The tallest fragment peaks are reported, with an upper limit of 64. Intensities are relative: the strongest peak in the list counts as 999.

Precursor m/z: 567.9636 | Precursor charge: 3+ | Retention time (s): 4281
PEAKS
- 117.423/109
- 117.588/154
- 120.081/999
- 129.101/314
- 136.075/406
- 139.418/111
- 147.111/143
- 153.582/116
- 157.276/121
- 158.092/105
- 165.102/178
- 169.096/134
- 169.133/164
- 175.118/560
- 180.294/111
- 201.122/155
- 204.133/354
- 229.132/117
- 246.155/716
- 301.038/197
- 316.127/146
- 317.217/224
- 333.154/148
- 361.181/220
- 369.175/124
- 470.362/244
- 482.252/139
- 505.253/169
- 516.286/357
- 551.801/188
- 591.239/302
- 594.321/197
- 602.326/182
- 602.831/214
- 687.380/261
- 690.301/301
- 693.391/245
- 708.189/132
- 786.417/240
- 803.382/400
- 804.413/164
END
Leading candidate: MKDLANILLVDDDAR
Match probability: 99%
Runners-up: none
Modifications: none | Matched intensity: 29% | Bond coverage: 7 of 14 | Taxon: Nitrospira moscoviensis | Order not fixed by the main ion series: M1-I7
Fragment ions: y2 at 246.155; y1 at 175.118; y7 at 803.382; y5 at 591.239; y6 at 690.301; b7 at 786.417; y3 at 361.181; y1-NH3 at 158.092

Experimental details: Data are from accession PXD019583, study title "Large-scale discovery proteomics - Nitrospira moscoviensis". The biological material was derived from Nitrospira moscoviensis. Experimental condition: run type: fraction series; strain: M-1; genome: NZ_CP011801.1; material: cells; medium: NOB mineral salts medium with nitrite; setting: membrane bioreactor, steady state; extract: soluble protein fraction, high pH reversed-phase fractionated; fraction: high pH fraction 5. The protease used was trypsin. Tandem mass spectra were obtained on Q Exactive.